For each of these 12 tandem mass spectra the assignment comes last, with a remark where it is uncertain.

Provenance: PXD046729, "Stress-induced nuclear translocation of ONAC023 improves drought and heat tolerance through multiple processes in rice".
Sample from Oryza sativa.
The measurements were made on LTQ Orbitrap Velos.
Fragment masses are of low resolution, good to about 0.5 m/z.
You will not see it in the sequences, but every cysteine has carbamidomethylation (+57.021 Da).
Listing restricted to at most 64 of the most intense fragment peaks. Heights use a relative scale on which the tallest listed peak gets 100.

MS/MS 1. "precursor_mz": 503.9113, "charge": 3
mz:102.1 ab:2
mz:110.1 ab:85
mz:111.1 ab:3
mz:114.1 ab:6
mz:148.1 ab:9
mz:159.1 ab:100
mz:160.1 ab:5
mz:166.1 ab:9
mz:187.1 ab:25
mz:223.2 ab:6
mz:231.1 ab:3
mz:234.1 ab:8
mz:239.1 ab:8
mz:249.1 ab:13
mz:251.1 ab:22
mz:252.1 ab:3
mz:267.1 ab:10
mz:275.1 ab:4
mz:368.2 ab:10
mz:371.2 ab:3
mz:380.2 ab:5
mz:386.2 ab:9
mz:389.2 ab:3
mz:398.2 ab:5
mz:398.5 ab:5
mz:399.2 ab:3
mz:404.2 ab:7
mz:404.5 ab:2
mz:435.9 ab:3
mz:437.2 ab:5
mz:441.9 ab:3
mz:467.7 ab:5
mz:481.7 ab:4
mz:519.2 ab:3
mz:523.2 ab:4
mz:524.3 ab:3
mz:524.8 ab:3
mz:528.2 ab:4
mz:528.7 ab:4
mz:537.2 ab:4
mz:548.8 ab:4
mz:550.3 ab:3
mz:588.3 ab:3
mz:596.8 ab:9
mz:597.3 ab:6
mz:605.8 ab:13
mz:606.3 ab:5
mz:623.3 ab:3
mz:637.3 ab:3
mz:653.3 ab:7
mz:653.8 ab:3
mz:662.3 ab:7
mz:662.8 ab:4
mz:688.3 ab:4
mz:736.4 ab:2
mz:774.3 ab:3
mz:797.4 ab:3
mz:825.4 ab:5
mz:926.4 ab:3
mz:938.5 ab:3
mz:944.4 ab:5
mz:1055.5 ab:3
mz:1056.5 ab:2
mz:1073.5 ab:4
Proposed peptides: unassigned

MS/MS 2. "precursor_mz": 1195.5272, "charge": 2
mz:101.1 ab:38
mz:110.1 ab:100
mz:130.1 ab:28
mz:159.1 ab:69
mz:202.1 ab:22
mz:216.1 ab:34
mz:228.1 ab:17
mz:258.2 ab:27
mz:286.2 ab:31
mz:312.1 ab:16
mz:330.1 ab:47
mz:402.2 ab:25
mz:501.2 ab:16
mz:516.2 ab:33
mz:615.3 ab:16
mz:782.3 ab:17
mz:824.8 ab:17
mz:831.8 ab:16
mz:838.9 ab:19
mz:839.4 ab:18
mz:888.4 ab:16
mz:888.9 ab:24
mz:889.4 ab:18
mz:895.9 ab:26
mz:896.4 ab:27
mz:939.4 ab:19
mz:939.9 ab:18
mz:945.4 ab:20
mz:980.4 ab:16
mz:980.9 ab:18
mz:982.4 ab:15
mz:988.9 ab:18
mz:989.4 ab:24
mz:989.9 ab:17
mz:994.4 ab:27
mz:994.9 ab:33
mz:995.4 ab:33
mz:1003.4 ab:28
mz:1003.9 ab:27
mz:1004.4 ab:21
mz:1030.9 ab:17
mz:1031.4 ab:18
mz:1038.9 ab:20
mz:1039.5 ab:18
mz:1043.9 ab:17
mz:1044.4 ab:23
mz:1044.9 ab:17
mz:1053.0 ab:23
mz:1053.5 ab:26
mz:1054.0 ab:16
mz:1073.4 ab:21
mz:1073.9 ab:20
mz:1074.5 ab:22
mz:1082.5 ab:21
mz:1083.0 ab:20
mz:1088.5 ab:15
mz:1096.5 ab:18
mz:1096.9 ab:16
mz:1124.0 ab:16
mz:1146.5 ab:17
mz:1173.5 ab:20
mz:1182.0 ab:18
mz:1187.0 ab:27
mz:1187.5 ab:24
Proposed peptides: no peptide assigned

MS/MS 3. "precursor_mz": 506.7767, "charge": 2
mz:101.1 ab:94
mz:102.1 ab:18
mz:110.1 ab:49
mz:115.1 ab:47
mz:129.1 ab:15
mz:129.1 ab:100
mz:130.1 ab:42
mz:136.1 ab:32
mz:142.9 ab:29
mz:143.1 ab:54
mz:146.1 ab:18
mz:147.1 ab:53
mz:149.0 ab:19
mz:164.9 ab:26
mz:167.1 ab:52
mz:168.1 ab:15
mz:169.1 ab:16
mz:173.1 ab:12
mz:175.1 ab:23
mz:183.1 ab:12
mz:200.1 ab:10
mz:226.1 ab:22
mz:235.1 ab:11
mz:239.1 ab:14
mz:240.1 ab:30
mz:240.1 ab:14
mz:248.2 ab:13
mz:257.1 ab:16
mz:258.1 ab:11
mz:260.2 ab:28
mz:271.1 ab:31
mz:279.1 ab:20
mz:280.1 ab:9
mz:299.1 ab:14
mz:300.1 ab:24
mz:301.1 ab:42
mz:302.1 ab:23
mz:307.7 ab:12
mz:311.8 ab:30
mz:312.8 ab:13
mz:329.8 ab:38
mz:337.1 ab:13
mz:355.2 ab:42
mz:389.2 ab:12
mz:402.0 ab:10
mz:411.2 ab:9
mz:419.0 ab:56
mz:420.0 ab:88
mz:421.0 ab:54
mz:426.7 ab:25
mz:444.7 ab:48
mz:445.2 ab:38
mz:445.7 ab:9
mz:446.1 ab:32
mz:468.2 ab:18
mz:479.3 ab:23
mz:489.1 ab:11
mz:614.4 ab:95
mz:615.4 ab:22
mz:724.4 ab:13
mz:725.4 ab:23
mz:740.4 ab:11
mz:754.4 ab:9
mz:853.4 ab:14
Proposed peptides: unidentified

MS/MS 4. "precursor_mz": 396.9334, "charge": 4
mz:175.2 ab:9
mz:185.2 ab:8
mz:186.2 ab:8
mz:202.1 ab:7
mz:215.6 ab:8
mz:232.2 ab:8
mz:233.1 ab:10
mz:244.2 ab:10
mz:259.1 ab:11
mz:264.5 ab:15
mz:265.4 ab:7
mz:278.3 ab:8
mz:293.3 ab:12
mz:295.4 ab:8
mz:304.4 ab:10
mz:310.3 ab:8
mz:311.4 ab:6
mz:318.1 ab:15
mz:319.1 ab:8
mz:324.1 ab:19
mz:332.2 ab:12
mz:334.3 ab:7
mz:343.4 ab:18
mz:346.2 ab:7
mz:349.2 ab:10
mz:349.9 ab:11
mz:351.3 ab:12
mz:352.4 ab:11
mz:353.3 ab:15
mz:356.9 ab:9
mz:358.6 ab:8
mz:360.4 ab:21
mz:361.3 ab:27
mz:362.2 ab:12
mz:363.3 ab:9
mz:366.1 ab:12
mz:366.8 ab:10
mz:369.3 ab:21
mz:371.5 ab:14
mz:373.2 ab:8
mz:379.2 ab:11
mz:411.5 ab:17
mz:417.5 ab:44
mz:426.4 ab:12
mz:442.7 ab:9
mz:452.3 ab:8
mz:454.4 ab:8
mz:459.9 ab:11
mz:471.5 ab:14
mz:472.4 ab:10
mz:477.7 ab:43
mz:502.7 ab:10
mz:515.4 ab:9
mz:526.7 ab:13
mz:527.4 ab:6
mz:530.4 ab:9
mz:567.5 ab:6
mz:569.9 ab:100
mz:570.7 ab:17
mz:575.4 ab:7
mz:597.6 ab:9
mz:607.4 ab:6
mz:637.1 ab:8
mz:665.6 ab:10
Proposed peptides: unassigned

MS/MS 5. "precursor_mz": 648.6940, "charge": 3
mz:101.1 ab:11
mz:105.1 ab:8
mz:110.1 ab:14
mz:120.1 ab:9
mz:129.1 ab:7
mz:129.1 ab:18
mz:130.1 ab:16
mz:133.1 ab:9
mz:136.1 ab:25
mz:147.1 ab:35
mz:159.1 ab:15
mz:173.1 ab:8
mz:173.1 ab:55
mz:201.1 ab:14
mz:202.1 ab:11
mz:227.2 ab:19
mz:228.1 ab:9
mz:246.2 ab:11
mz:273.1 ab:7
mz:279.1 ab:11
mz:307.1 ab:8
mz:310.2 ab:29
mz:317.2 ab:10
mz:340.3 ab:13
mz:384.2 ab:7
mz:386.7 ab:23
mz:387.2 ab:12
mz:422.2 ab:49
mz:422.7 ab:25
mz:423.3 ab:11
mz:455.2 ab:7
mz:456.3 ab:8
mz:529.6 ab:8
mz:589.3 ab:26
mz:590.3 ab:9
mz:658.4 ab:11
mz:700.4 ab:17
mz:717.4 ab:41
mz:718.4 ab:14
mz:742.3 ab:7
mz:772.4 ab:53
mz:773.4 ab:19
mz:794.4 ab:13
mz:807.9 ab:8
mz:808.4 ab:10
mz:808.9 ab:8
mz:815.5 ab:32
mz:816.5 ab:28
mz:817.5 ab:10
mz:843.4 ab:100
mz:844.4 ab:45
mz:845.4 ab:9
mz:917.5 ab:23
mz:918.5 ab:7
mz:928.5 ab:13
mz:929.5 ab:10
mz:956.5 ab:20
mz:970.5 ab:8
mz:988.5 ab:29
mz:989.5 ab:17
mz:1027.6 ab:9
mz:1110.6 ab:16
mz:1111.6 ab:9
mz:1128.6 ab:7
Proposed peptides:
1. VVGALVCVGGTIIIS(ph)LYK isolated at M+2 [0.99]
Modifications: phosphorylation on S15
Peak assignments:
mz:101.1 ab:11 none
mz:105.1 ab:8 none
mz:110.1 ab:14 none
mz:120.1 ab:9 none
mz:129.1 ab:7 none
mz:129.1 ab:18 y(1)-H2O
mz:130.1 ab:16 none
mz:133.1 ab:9 none
mz:136.1 ab:25 immonium Y
mz:147.1 ab:35 y(1)
mz:159.1 ab:15 none
mz:173.1 ab:8 none
mz:173.1 ab:55 none
mz:201.1 ab:14 none
mz:202.1 ab:11 none
mz:227.2 ab:19 none
mz:228.1 ab:9 none
mz:246.2 ab:11 none
mz:273.1 ab:7 none
mz:279.1 ab:11 none
mz:307.1 ab:8 none
mz:310.2 ab:29 y(2)
mz:317.2 ab:10 none
mz:340.3 ab:13 none
mz:384.2 ab:7 none
mz:386.7 ab:23 none
mz:387.2 ab:12 none
mz:422.2 ab:49 b(5)-H2O
mz:422.7 ab:25 none
mz:423.3 ab:11 none
mz:455.2 ab:7 none
mz:456.3 ab:8 none
mz:529.6 ab:8 none
mz:589.3 ab:26 none
mz:590.3 ab:9 none
mz:658.4 ab:11 none
mz:700.4 ab:17 none
mz:717.4 ab:41 none
mz:718.4 ab:14 none
mz:742.3 ab:7 none
mz:772.4 ab:53 none
mz:773.4 ab:19 none
mz:794.4 ab:13 none
mz:807.9 ab:8 b(16)-H2O^2+
mz:808.4 ab:10 none
mz:808.9 ab:8 none
mz:815.5 ab:32 none
mz:816.5 ab:28 none
mz:817.5 ab:10 none
mz:843.4 ab:100 none
mz:844.4 ab:45 none
mz:845.4 ab:9 none
mz:917.5 ab:23 none
mz:918.5 ab:7 none
mz:928.5 ab:13 none
mz:929.5 ab:10 none
mz:956.5 ab:20 none
mz:970.5 ab:8 none
mz:988.5 ab:29 none
mz:989.5 ab:17 none
mz:1027.6 ab:9 none
mz:1110.6 ab:16 none
mz:1111.6 ab:9 none
mz:1128.6 ab:7 none

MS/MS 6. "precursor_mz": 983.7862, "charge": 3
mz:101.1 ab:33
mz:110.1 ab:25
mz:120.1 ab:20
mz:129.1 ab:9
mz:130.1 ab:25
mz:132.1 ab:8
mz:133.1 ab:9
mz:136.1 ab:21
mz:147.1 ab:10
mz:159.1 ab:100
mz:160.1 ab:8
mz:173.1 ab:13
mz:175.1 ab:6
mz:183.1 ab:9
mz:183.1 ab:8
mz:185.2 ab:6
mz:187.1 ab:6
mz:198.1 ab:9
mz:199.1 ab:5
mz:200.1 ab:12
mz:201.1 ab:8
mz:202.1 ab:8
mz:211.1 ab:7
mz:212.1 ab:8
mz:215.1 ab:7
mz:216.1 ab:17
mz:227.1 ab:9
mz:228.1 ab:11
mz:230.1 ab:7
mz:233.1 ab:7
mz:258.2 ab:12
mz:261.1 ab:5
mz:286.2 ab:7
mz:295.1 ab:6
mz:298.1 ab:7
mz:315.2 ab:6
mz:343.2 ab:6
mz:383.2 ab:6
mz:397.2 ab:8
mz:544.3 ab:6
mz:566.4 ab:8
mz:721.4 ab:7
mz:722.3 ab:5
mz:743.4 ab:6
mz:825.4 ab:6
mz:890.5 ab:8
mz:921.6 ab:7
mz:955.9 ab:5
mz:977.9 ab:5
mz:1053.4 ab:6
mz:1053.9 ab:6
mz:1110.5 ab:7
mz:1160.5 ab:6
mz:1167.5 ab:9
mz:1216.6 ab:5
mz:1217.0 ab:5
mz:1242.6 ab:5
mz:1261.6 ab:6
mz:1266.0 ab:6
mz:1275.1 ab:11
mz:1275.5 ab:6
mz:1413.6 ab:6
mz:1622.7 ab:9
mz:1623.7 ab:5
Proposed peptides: no peptide assigned

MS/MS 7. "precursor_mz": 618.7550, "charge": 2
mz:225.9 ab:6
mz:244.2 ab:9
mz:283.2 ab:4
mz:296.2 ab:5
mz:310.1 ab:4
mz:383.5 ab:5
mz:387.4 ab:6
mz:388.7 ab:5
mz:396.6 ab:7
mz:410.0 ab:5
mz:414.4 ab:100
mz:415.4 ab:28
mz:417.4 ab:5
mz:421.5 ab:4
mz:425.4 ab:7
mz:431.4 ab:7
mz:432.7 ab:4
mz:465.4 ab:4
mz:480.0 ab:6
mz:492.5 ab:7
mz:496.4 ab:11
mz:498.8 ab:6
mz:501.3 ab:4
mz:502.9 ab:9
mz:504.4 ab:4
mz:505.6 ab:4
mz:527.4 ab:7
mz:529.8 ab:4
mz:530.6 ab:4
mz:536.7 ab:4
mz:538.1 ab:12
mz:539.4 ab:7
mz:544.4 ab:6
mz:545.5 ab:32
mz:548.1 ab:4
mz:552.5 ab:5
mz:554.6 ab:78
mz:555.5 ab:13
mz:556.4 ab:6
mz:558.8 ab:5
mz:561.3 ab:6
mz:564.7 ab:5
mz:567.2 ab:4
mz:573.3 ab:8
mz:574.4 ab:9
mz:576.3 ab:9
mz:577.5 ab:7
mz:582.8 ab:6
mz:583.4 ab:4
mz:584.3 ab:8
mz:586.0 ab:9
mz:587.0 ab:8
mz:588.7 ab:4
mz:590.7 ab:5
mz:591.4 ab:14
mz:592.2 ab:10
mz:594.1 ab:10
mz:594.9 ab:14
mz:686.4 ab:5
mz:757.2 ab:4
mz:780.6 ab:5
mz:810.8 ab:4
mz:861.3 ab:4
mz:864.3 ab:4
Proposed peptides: no reliable match

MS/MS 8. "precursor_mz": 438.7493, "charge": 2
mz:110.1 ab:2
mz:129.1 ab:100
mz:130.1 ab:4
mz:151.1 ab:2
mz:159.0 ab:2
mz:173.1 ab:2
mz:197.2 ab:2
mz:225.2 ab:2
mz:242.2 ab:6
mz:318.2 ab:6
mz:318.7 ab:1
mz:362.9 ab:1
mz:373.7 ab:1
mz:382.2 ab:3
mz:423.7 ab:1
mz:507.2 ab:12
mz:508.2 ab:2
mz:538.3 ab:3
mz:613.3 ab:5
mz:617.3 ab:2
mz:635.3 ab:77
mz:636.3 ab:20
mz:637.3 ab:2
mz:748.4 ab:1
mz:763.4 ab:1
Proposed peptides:
1. LKPPT(ph)LK [0.98]
Modifications: phosphorylation on T5
Peak assignments:
mz:110.1 ab:2 none
mz:129.1 ab:100 y(1)-H2O
mz:130.1 ab:4 none
mz:151.1 ab:2 none
mz:159.0 ab:2 none
mz:173.1 ab:2 none
mz:197.2 ab:2 none
mz:225.2 ab:2 b(2)-NH3
mz:242.2 ab:6 none
mz:318.2 ab:6 y(5)^2+
mz:318.7 ab:1 none
mz:362.9 ab:1 none
mz:373.7 ab:1 none
mz:382.2 ab:3 y(6)^2+
mz:423.7 ab:1 none
mz:507.2 ab:12 none
mz:508.2 ab:2 none
mz:538.3 ab:3 y(4)
mz:613.3 ab:5 none
mz:617.3 ab:2 none
mz:635.3 ab:77 y(5)
mz:636.3 ab:20 y(5) iso1
mz:637.3 ab:2 none
mz:748.4 ab:1 none
mz:763.4 ab:1 none

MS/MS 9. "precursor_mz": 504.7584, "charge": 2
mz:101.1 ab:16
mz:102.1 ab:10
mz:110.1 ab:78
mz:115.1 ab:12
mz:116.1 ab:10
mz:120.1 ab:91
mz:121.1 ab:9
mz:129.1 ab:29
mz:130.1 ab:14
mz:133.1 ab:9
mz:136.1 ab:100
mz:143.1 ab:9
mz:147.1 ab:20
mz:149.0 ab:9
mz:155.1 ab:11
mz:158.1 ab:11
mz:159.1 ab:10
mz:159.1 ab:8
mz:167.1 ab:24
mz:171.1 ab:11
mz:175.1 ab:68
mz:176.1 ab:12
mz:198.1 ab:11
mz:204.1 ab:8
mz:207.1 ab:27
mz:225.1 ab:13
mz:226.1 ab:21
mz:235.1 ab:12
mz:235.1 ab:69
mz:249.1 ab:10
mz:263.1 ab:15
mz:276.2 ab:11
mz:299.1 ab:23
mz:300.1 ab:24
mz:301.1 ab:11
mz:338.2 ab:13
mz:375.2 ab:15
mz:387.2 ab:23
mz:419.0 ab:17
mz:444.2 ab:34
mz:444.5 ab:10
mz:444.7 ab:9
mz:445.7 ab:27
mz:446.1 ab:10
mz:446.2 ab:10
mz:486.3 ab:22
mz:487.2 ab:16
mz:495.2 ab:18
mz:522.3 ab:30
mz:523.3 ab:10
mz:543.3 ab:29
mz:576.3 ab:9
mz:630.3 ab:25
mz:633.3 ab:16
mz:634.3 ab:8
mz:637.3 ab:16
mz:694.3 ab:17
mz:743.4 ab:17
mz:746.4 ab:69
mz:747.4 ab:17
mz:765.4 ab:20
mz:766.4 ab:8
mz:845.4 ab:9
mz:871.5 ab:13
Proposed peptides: no reliable match

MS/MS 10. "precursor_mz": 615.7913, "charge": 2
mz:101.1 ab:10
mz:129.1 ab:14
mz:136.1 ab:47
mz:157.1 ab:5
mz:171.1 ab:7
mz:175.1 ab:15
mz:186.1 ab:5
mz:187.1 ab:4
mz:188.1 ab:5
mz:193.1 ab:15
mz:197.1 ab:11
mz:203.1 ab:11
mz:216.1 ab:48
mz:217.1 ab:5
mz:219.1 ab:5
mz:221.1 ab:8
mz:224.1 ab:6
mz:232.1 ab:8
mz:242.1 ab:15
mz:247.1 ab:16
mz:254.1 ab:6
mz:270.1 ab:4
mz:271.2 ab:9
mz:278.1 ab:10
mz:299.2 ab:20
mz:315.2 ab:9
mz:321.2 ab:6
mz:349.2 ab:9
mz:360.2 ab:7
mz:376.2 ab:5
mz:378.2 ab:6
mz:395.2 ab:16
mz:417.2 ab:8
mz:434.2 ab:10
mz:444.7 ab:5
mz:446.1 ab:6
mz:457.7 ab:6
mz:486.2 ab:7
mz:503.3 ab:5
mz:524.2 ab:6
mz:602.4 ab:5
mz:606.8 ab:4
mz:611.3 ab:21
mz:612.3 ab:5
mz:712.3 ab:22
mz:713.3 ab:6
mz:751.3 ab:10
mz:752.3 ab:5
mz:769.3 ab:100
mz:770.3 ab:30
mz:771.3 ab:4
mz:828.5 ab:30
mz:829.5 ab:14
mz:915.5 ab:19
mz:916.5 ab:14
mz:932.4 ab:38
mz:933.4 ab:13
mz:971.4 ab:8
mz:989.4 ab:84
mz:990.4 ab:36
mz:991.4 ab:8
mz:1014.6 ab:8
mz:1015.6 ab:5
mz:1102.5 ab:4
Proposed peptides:
1. (ac)-KKY(ph)NITDAR [0.50]
2. (ac)-KKYNIT(ph)DAR [0.15]
3. KK(ac)Y(ph)NITDAR [0.15]
4. other [0.20]
Same sequence; the site is what is uncertain.
Peak assignments, assuming the first:
mz:101.1 ab:10 none
mz:129.1 ab:14 none
mz:136.1 ab:47 none
mz:157.1 ab:5 y(1)-H2O
mz:171.1 ab:7 b(1)
mz:175.1 ab:15 y(1)
mz:186.1 ab:5 none
mz:187.1 ab:4 none
mz:188.1 ab:5 none
mz:193.1 ab:15 none
mz:197.1 ab:11 none
mz:203.1 ab:11 none
mz:216.1 ab:48 none
mz:217.1 ab:5 none
mz:219.1 ab:5 none
mz:221.1 ab:8 none
mz:224.1 ab:6 none
mz:232.1 ab:8 none
mz:242.1 ab:15 none
mz:247.1 ab:16 none
mz:254.1 ab:6 none
mz:270.1 ab:4 none
mz:271.2 ab:9 a(2)
mz:278.1 ab:10 none
mz:299.2 ab:20 b(2)
mz:315.2 ab:9 none
mz:321.2 ab:6 none
mz:349.2 ab:9 none
mz:360.2 ab:7 none
mz:376.2 ab:5 none
mz:378.2 ab:6 none
mz:395.2 ab:16 none
mz:417.2 ab:8 none
mz:434.2 ab:10 none
mz:444.7 ab:5 none
mz:446.1 ab:6 none
mz:457.7 ab:6 none
mz:486.2 ab:7 none
mz:503.3 ab:5 none
mz:524.2 ab:6 b(3)-H2O
mz:602.4 ab:5 none
mz:606.8 ab:4 parent-H2O^2+
mz:611.3 ab:21 none
mz:612.3 ab:5 none
mz:712.3 ab:22 none
mz:713.3 ab:6 none
mz:751.3 ab:10 b(5)-H2O
mz:752.3 ab:5 none
mz:769.3 ab:100 b(5)
mz:770.3 ab:30 b(5) iso1
mz:771.3 ab:4 none
mz:828.5 ab:30 none
mz:829.5 ab:14 none
mz:915.5 ab:19 y(7)-NH3
mz:916.5 ab:14 y(7)-NH3 iso1
mz:932.4 ab:38 y(7)
mz:933.4 ab:13 y(7) iso1
mz:971.4 ab:8 none
mz:989.4 ab:84 none
mz:990.4 ab:36 none
mz:991.4 ab:8 none
mz:1014.6 ab:8 none
mz:1015.6 ab:5 none
mz:1102.5 ab:4 none

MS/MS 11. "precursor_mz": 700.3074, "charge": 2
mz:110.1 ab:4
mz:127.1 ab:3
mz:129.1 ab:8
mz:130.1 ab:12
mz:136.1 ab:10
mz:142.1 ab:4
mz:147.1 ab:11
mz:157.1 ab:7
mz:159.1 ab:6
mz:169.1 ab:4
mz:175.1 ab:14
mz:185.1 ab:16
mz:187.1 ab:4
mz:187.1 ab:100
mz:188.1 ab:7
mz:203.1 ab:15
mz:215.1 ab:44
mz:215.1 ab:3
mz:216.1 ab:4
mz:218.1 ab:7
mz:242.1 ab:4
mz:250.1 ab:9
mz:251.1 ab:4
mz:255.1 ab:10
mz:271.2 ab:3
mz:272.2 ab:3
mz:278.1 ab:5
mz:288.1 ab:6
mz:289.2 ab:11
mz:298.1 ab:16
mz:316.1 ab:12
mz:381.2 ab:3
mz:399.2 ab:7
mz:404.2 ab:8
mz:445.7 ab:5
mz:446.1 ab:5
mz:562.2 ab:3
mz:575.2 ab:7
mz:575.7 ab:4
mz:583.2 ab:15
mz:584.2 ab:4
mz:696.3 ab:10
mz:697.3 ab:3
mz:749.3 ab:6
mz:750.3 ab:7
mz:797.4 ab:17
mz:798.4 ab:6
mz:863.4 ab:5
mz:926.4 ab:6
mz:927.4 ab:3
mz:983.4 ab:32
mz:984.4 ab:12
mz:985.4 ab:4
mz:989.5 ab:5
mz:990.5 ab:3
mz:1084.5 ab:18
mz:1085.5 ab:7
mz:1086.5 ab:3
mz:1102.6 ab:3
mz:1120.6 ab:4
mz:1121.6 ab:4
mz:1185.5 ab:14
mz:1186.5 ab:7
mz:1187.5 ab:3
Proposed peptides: unknown

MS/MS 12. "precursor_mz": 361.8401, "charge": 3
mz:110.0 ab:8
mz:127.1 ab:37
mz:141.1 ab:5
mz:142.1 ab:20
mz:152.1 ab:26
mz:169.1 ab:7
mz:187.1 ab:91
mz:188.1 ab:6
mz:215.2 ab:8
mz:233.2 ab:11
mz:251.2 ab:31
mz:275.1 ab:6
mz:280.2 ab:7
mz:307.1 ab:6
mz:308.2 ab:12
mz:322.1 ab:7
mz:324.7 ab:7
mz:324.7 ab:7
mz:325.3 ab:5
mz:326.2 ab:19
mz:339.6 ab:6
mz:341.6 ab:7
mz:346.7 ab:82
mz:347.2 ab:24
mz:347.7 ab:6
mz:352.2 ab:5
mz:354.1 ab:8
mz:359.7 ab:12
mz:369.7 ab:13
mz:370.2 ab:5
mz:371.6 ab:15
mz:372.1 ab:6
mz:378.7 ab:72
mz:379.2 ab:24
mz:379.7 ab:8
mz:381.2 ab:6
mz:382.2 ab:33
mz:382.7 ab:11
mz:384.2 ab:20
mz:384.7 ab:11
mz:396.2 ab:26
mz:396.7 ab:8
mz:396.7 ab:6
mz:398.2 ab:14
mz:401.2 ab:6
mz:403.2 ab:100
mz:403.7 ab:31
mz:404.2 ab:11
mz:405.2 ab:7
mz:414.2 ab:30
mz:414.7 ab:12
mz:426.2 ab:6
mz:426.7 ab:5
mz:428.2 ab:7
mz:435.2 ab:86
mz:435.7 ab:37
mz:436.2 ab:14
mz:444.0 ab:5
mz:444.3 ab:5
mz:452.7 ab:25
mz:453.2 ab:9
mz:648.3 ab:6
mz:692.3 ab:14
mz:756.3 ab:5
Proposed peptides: no reliable match